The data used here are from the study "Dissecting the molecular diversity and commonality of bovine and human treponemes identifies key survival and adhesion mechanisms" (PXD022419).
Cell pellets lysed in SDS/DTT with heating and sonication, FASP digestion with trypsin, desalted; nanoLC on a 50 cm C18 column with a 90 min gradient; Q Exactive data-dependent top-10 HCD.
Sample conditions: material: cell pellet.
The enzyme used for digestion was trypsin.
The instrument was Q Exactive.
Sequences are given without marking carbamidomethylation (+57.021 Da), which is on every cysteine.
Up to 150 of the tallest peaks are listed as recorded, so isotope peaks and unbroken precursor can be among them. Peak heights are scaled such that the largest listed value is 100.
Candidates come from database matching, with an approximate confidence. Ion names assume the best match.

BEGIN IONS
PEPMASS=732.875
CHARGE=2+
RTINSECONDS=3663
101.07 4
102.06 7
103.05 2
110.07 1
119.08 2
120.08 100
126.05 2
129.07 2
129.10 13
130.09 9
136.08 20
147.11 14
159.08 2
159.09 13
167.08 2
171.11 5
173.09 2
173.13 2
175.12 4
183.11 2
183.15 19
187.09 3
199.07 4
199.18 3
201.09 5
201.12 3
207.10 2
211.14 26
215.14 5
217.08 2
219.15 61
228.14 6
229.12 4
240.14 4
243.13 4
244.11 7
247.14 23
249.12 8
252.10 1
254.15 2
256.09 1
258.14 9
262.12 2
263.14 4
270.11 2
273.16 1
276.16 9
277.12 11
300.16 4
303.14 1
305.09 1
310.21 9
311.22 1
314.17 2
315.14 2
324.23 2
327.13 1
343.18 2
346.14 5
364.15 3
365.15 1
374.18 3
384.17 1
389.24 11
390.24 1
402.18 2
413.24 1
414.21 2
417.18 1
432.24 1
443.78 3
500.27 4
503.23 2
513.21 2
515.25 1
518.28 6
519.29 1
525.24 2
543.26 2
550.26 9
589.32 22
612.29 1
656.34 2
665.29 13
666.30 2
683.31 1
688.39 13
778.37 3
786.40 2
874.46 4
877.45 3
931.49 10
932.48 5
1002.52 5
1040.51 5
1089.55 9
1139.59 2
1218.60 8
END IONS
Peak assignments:
imm(F) 120.08
a2 219.15
b2 247.14
y5 589.32
y1 147.11
imm(W) 159.09
y6 688.39
y1-H2O 129.10
int FE 277.12
y3 389.24
y8 931.49
y10 1089.55
y1-NH3 130.09
y2-H2O 258.14
y2 276.16
y11 1218.60
int FE-CO 249.12
imm(E) 102.06
int GW 244.11
y4 518.28
int FES-H2O 346.14
int VA 171.11
y9 1002.52
int EL-CO 215.14
int AE 201.09
y7 874.46
int ES-H2O 199.07
int EL 243.13
int VAE 300.16
y4-H2O 500.27
int AG-CO 101.07
int FES 364.15
int SA 159.08
int SAGW 402.18
int AEL 314.17
int AGWV 414.21
int ES 217.08
int GWV 343.18
int AG 129.07
int AE-CO 173.09
int VAEL 413.24
y4 M+1 519.29
int FES M+1 365.15
Call: VFESAGWVAELEK (prob. 99%)
Molecular formula: C68H101N15O21; Matched intensity: 68%; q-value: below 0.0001; Measured neutral mass: 1463.735 Da